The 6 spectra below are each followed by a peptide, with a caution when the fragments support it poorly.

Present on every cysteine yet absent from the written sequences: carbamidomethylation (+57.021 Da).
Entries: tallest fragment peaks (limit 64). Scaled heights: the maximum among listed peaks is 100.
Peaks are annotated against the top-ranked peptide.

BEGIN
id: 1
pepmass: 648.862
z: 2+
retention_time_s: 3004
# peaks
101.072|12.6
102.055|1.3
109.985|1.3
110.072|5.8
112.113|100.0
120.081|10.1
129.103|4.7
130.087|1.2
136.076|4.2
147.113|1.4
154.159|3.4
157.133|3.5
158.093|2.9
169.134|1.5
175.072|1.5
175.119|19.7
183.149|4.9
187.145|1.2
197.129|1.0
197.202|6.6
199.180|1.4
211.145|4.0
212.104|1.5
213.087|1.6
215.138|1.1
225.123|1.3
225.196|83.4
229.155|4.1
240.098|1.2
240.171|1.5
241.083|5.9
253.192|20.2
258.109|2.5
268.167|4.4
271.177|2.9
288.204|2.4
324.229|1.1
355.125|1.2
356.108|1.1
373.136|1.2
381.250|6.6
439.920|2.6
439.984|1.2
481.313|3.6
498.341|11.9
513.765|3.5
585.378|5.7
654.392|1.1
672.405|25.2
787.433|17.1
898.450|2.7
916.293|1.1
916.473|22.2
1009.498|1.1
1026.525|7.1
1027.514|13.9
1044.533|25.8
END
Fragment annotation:
101.072  imm Q
102.055  imm E
112.113  a1
158.093  y1-NH3
175.072  SS internal
175.119  y1
183.149  PL-CO internal
211.145  PL internal
225.196  a2
240.098  QE-H2O internal
253.192  b2
258.109  QE internal
271.177  y2-NH3
288.204  y2
324.229  PLL internal
355.125  QED-H2O internal
373.136  QED internal
381.250  b3
481.313  y4-NH3
498.341  y4
513.765  y9-H2O^2
585.378  y5
654.392  y6-H2O
672.405  y6
787.433  y7
916.473  y8
1026.525  y9-H2O
1027.514  y9-NH3
1044.533  y9
Best match: (+26)-LLQEDSSPLLR, 85%; alternatively something unlisted, 15%
Intensity explained: 84%
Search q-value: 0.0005
Protein: Probable ATP-dependent RNA helicase DDX41 (DDX41, Q9UJV9)
Species: Homo sapiens
Measured neutral mass: 1295.709 Da

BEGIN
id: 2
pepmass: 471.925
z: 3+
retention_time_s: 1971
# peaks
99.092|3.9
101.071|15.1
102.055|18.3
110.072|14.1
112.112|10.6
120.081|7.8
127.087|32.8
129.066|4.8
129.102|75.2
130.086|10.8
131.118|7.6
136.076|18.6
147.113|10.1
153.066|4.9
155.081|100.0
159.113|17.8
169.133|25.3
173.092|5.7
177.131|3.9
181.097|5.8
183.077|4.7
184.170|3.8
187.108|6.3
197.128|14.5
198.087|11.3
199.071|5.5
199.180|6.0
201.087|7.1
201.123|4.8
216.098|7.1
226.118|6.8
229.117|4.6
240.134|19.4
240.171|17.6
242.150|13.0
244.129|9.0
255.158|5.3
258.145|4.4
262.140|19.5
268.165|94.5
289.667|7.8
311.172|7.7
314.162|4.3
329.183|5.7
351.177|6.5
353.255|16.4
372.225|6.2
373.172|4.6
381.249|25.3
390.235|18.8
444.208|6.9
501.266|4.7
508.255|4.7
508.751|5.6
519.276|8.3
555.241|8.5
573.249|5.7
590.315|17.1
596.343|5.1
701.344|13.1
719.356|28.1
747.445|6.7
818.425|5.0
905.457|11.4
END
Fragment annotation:
101.071  imm Q
102.055  imm E
127.087  a2
129.102  y1-H2O
130.086  y1-NH3
147.113  y1
155.081  b2
173.092  EA-CO internal
183.077  EA-H2O internal
187.108  y3-NH3^2
198.087  QS-H2O internal
201.087  EA internal
201.123  VE-CO internal
216.098  QS internal
229.117  VE internal
240.134  EK-H2O internal
240.171  a3
242.150  LQ internal
244.129  y2-H2O
258.145  EK internal
262.140  y2
268.165  b3
311.172  LQS-H2O internal
329.183  LQS internal
351.177  y6-H2O^2
353.255  a4
372.225  y3-H2O
373.172  EKD internal
381.249  b4
390.235  y3
444.208  QSVE internal
501.266  y4-H2O
508.255  y9-H2O^2
508.751  y9-NH3^2
519.276  y4
590.315  y5
596.343  b6
701.344  y6-H2O
719.356  y6
818.425  y7
905.457  y8
Best match: (+26)-AGLLQSVEAEKDK, 90%
Intensity explained: 78%
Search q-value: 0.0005
Protein: Calcium-binding and coiled-coil domain-containing protein 1 (CALCOCO1, Q9P1Z2)
Species: Homo sapiens
Measured neutral mass: 1412.753 Da

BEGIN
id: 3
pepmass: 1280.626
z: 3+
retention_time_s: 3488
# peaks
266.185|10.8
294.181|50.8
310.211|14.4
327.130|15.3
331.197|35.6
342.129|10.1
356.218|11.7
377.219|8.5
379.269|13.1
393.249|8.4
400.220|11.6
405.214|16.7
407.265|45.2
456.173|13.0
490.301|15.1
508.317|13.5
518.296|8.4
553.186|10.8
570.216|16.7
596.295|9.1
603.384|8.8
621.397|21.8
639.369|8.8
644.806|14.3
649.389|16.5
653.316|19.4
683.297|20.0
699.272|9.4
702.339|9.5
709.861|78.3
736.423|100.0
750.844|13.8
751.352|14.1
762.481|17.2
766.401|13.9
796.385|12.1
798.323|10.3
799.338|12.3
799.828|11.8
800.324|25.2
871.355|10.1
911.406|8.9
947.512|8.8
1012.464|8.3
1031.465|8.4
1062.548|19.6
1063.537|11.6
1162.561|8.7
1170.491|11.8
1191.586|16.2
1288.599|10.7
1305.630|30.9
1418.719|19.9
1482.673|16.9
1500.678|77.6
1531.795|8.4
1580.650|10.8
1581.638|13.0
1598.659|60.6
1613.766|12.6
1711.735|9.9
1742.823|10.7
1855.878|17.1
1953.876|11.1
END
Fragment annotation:
294.181  PPV internal
310.211  PVL internal
327.130  DPN internal
331.197  y3
342.129  PDE internal
356.218  b3
400.220  y4-H3PO4
407.265  PPVL internal
456.173  PNDE internal
508.317  PPVLT internal
570.216  PNDEN internal
621.397  a6
639.369  PVLTLD internal
644.806  y12-H3PO4^2
649.389  b6
683.297  PNDENL internal
699.272  y6
702.339  y7-H3PO4
750.844  y14-H3PO4^2
762.481  b7
799.828  y14^2
800.324  y7
871.355  y8
1031.465  y10-H3PO4
1288.599  y12-H3PO4
1500.678  y14-H3PO4
1580.650  y14-H2O
1581.638  y14-NH3
1598.659  y14
1613.766  y15-H3PO4
1711.735  y15
1742.823  y31^2
1855.878  y17-H3PO4
1953.876  y17
Best match: LLEPPVLTLDPNDENLILEIPDEKEEATSNS(ph)PSK, 85%; alternatively something unlisted, 15%
Intensity explained: 55%
Protein: Transcription initiation factor TFIID subunit 1 (TAF1, P21675)
Species: Homo sapiens
Measured neutral mass: 3838.856 Da

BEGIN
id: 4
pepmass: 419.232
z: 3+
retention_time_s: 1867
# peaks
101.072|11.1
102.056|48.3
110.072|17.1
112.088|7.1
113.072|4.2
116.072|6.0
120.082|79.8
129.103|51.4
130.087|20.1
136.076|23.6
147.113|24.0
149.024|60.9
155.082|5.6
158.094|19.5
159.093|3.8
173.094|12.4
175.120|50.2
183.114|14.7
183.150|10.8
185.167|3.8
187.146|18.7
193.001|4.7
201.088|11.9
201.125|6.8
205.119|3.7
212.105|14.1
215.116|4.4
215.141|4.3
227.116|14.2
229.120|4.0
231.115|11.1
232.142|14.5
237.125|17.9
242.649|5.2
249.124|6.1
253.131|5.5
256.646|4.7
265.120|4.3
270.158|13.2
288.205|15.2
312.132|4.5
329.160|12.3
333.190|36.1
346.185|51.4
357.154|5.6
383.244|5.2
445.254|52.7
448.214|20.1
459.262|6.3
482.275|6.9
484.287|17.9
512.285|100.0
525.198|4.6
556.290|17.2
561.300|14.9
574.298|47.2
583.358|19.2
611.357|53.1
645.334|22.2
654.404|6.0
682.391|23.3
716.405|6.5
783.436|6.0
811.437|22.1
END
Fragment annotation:
102.056  imm E
112.088  imm R-NH3
158.094  y1-NH3
173.094  AE-CO internal
175.120  y1
201.088  AE internal
201.125  EV-CO internal
215.116  y2-NH3
229.120  EV internal
232.142  y2
253.131  b2-NH3
256.646  b4^2
270.158  b2
329.160  y3-NH3
333.190  b6-NH3^2
346.185  y3
383.244  b3
445.254  y4
484.287  a4
512.285  b4
556.290  y5-H2O
574.298  y5
583.358  a5
611.357  b5
645.334  y6
682.391  b6
783.436  a7
811.437  b7
Best match: (+26)-SRLEVAEVNGR, 85%; alternatively something unlisted, 15%
Intensity explained: 56%
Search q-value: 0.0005
Protein: Calcium-binding and coiled-coil domain-containing protein 1 (CALCOCO1, Q9P1Z2)
Species: Homo sapiens
Measured neutral mass: 1254.674 Da

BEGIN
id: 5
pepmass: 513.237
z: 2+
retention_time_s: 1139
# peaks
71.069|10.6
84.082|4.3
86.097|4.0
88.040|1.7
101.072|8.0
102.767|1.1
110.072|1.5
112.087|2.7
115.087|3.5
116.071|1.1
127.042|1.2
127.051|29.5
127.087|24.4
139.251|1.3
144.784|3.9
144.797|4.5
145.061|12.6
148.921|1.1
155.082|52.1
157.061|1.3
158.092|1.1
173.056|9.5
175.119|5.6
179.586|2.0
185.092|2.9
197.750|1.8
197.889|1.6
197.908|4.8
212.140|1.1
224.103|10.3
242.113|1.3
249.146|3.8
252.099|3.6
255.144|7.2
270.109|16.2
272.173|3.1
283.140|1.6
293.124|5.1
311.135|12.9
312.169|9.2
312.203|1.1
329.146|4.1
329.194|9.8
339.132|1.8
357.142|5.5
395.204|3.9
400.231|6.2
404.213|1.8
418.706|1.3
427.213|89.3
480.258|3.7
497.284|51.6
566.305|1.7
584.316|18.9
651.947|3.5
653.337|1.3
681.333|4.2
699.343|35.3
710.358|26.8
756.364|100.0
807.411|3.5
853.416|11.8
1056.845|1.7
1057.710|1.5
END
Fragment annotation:
88.040  imm D
112.087  imm R-NH3
127.087  PG-CO internal
145.061  a2
155.082  PG internal
158.092  y1-NH3
173.056  b2
175.119  y1
185.092  SP internal
242.113  a3
249.146  y5^2
252.099  b3-H2O
255.144  y2-NH3
270.109  b3
272.173  y2
312.169  y3-NH3
329.194  y3
357.142  PGS(fo)S internal
400.231  y4
427.213  y9^2
480.258  y5-NH3
497.284  y5
566.305  y6-H2O
584.316  y6
681.333  y7-H2O
699.343  y7
756.364  y8
853.416  y9
Best match: GDPGS(fo)SPAGPR, 90%
Intensity explained: 74%
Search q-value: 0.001
Protein: Calcium-binding and coiled-coil domain-containing protein 1 (CALCOCO1, Q9P1Z2)
Species: Homo sapiens
Measured neutral mass: 1024.459 Da

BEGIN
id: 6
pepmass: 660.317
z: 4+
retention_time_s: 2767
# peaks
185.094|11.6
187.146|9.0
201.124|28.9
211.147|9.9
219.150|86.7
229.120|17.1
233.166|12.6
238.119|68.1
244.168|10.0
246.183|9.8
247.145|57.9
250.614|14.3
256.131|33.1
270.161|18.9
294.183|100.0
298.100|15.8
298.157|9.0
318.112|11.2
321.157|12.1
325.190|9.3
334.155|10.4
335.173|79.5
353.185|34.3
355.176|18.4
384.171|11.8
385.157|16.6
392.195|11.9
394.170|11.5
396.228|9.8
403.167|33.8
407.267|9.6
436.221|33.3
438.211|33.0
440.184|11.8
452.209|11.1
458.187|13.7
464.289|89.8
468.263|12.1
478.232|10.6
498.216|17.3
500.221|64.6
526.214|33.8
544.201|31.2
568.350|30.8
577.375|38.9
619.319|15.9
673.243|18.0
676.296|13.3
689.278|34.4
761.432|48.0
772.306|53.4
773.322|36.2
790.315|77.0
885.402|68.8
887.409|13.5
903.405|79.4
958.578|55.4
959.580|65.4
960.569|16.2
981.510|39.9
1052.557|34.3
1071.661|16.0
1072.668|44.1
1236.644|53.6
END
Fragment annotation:
201.124  a2
229.120  b2
238.119  PGT-H2O internal
256.131  PGT internal
294.183  y2
353.185  PPGT internal
403.167  PGTM(ox) internal
407.267  y3
452.209  b7^2
464.289  y4
498.216  a4
500.221  PPGTM(ox) internal
526.214  b4
577.375  y5
689.278  b5
772.306  b6-H2O
790.315  b6
885.402  b7-H2O
903.405  b7
981.510  y8
1052.557  y9
1236.644  y11
Best match: VECHYTLPPGTM(ox)PSASDW(ox)IGIFK, 50%; alternatively VECHYTLPP(ox)GTMPSASDW(ox)IGIFK, 20%; alternatively something unlisted, 30%
Measured neutral mass: 2637.239 Da

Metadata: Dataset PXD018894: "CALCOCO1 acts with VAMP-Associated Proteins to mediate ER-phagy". Organism: Homo sapiens. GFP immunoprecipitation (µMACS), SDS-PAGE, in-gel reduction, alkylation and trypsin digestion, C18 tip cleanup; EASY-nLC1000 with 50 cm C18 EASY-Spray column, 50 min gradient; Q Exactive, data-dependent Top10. Sample details: strain: Flp-In T-REx HEK293; material: cell lysate; genotype: stable expression of EGFP-CALCOCO1; treatment: bait: EGFP-CALCOCO1; extract: GFP immunoprecipitate. Enzyme used for proteolysis: trypsin. MS2 spectra: HCD, acquired on Q Exactive.